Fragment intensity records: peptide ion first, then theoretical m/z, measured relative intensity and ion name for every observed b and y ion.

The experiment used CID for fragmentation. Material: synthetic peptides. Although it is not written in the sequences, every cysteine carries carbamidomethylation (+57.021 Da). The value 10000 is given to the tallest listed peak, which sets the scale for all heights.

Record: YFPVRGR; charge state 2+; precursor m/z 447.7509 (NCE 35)
BEGIN PEAKS
175.119 400 "y1"
232.140 400 "y2"
292.685 10000 "y5²⁺"
311.139 1000 "b2"
366.219 2300 "y6²⁺"
388.242 300 "y3"
408.192 100 "b3"
487.310 300 "y4"
584.363 5801 "y5"
663.361 200 "b5"
720.383 300 "b6"
END PEAKS

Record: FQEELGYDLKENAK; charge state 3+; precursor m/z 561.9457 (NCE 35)
BEGIN PEAKS
276.134 1000 "b2"
351.711 700 "y6²⁺"
405.177 100 "b3"
461.235 100 "y4"
519.267 900 "y9²⁺"
534.219 200 "b4"
575.809 600 "y10²⁺"
640.330 1200 "y11²⁺"
704.851 10000 "y12²⁺"
769.362 700 "b13²⁺"
END PEAKS

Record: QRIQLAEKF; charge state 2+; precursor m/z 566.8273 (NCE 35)
BEGIN PEAKS
166.086 300 "y1"
285.167 600 "b2"
294.181 1600 "y2"
304.176 200 "y5²⁺"
320.200 100 "b5²⁺"
355.719 300 "b6²⁺"
368.205 100 "y6²⁺"
398.251 300 "b3"
420.240 400 "b7²⁺"
423.224 600 "y3"
424.747 200 "y7²⁺"
484.288 2200 "b8²⁺"
494.261 600 "y4"
502.798 400 "y8²⁺"
526.310 1300 "b4"
607.345 500 "y5"
639.394 2100 "b5"
710.431 4800 "b6"
735.404 100 "y6"
839.473 10000 "b7"
848.488 400 "y7"
967.568 800 "b8"
1004.589 200 "y8"
END PEAKS

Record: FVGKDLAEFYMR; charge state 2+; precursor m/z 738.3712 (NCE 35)
BEGIN PEAKS
247.144 400 "b2"
304.166 200 "b3"
306.159 200 "y2"
432.261 400 "b4"
469.223 1200 "y3"
504.263 200 "b9²⁺"
547.287 1200 "b5"
585.795 200 "b10²⁺"
586.792 1700 "y9²⁺"
615.303 10000 "y10²⁺"
616.291 3401 "y4"
651.315 200 "b11²⁺"
660.372 1700 "b6"
664.837 2200 "y11²⁺"
731.409 700 "b7"
745.334 2500 "y5"
816.371 4800 "y6"
860.451 1100 "b8"
929.455 4099 "y7"
1007.520 600 "b9"
1044.482 8901 "y8"
1170.583 300 "b10"
1172.577 400 "y9"
1229.598 3701 "y10"
1301.623 400 "b11"
1328.667 100 "y11"
END PEAKS

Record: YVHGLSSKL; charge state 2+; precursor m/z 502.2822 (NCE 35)
BEGIN PEAKS
229.113 100 "b4²⁺"
260.197 500 "y2"
263.139 600 "b2"
285.655 100 "b5²⁺"
302.687 300 "y6²⁺"
329.171 200 "b6²⁺"
347.229 400 "y3"
371.216 10000 "y7²⁺"
372.687 100 "b7²⁺"
400.198 2800 "b3"
434.261 900 "y4"
436.735 7300 "b8²⁺"
457.219 800 "b4"
547.345 800 "y5"
570.303 1400 "b5"
604.366 3701 "y6"
657.336 1000 "b6"
741.425 4299 "y7"
744.367 1700 "b7"
872.462 900 "b8"
END PEAKS

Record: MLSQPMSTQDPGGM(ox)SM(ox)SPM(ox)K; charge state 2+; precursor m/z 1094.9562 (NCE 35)
BEGIN PEAKS
391.201 300 "y3"
460.222 100 "b4"
478.233 300 "y4"
657.262 200 "y12²⁺"
688.316 600 "b6"
712.300 600 "y6"
751.302 200 "y14²⁺"
775.348 500 "b7"
859.336 200 "y7"
865.349 5698 "y16²⁺"
876.395 500 "b8"
916.357 600 "y8"
929.378 500 "y17²⁺"
973.379 1400 "y9"
1004.454 700 "b9"
1029.436 200 "y19²⁺"
1070.432 10000 "y10"
1119.481 3899 "b10"
1185.458 1801 "y11"
1273.555 400 "b12"
1313.517 900 "y12"
1414.565 1000 "y13"
1477.612 400 "b14"
1501.597 1300 "y14"
1711.679 400 "b16"
1729.690 2300 "y16"
1798.711 300 "b17"
END PEAKS

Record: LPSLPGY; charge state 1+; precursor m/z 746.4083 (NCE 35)
BEGIN PEAKS
211.144 300 "b2"
239.103 200 "y2"
298.176 2900 "b3"
336.155 10000 "y3"
411.260 7500 "b4"
449.239 1500 "y4"
508.313 1200 "b5"
536.271 500 "y5"
565.334 2000 "b6"
633.324 700 "y6"
END PEAKS

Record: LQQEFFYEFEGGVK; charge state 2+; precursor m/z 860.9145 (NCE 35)
BEGIN PEAKS
242.150 200 "b2"
303.203 200 "y3"
360.224 1400 "y4"
370.208 1200 "b3"
464.724 200 "y8²⁺"
489.267 1500 "y5"
499.251 1600 "b4"
611.793 200 "y10²⁺"
636.335 4299 "y6"
646.320 2300 "b5"
740.343 4199 "y12²⁺"
765.378 5400 "y7"
793.388 2800 "b6"
804.372 1100 "y13²⁺"
928.441 9702 "y8"
956.451 1700 "b7"
1075.510 10000 "y9"
1085.494 1801 "b8"
1222.578 7402 "y10"
1232.562 1000 "b9"
1351.620 4199 "y11"
1361.605 1400 "b10"
1418.626 400 "b11"
1475.648 300 "b12"
1479.679 9302 "y12"
1574.716 1500 "b13"
END PEAKS

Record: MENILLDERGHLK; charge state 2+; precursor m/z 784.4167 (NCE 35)
BEGIN PEAKS
260.197 600 "y2"
261.090 1000 "b2"
375.133 3101 "b3"
397.256 200 "y3"
427.728 100 "y7²⁺"
454.277 1100 "y4"
484.270 100 "y8²⁺"
488.217 2300 "b4"
540.812 600 "y9²⁺"
557.782 400 "b9²⁺"
586.292 200 "b10²⁺"
597.354 1000 "y10²⁺"
601.301 1600 "b5"
610.378 3000 "y5"
654.375 9199 "y11²⁺"
711.364 8101 "b12²⁺"
714.385 1200 "b6"
718.896 600 "y12²⁺"
739.421 10000 "y6"
829.412 1400 "b7"
854.448 5400 "y7"
958.455 600 "b8"
967.532 6099 "y8"
1080.616 6201 "y9"
1114.556 1300 "b9"
1171.578 600 "b10"
1193.700 500 "y10"
1307.743 600 "y11"
1308.636 2600 "b11"
1421.721 700 "b12"
END PEAKS

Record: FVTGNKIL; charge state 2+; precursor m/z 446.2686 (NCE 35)
BEGIN PEAKS
132.102 600 "y1"
245.186 400 "y2"
247.144 3701 "b2"
323.200 300 "y6²⁺"
348.192 600 "b3"
372.734 1899 "y7²⁺"
373.281 200 "y3"
380.721 1700 "b7²⁺"
405.213 200 "b4"
487.324 200 "y4"
519.256 100 "b5"
544.345 1100 "y5"
645.393 10000 "y6"
647.351 1200 "b6"
744.461 300 "y7"
760.435 4199 "b7"
END PEAKS

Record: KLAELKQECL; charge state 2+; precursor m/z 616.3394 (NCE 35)
BEGIN PEAKS
242.186 682 "b2"
292.133 1591 "y2"
313.223 1136 "b3"
339.168 682 "y5²⁺"
342.226 114 "b6²⁺"
395.710 341 "y6²⁺"
406.255 114 "b7²⁺"
421.175 227 "y3"
442.266 1136 "b4"
470.777 341 "b8²⁺"
495.750 227 "y8²⁺"
549.234 1136 "y4"
550.792 10000 "b9²⁺"
552.292 568 "y9²⁺"
555.350 2273 "b5"
677.329 2046 "y5"
683.445 1364 "b6"
790.413 2500 "y6"
811.504 568 "b7"
919.455 1023 "y7"
940.546 2500 "b8"
990.492 4431 "y8"
1103.577 2386 "y9"
END PEAKS

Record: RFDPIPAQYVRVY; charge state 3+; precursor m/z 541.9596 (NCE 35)
BEGIN PEAKS
182.081 600 "y1"
281.150 300 "y2"
315.174 300 "b5²⁺"
350.195 300 "y5²⁺"
363.700 300 "b6²⁺"
399.219 400 "b7²⁺"
414.224 400 "y6²⁺"
419.204 200 "b3"
437.251 700 "y3"
463.248 700 "b8²⁺"
498.269 10000 "y8²⁺"
516.257 800 "b4"
536.319 500 "y4"
594.314 700 "b10²⁺"
629.341 7700 "b5"
672.365 800 "b11²⁺"
699.382 1500 "y5"
721.899 4500 "b12²⁺"
797.430 300 "b7"
827.441 500 "y6"
925.489 300 "b8"
995.531 800 "y8"
END PEAKS

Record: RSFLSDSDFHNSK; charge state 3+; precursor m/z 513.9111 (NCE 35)
BEGIN PEAKS
234.145 600 "y2"
243.127 500 "y4²⁺"
244.140 200 "b2"
252.650 400 "b4²⁺"
296.166 300 "b5²⁺"
316.661 5298 "y5²⁺"
348.188 2500 "y3"
353.680 100 "b6²⁺"
374.175 1200 "y6²⁺"
391.209 2400 "b3"
397.196 300 "b7²⁺"
417.691 9800 "y7²⁺"
454.709 300 "b8²⁺"
475.204 1400 "y8²⁺"
485.247 3999 "y4"
504.293 5298 "b4"
575.262 200 "y10²⁺"
591.325 2200 "b5"
596.773 1200 "b10²⁺"
632.315 2900 "y5"
648.796 100 "y11²⁺"
653.794 900 "b11²⁺"
692.312 100 "y12²⁺"
697.310 1801 "b12²⁺"
706.352 10000 "b6"
747.342 1899 "y6"
793.384 500 "b7"
834.374 1500 "y7"
908.411 3799 "b8"
949.401 600 "y8"
1036.433 400 "y9"
1055.479 900 "b9"
END PEAKS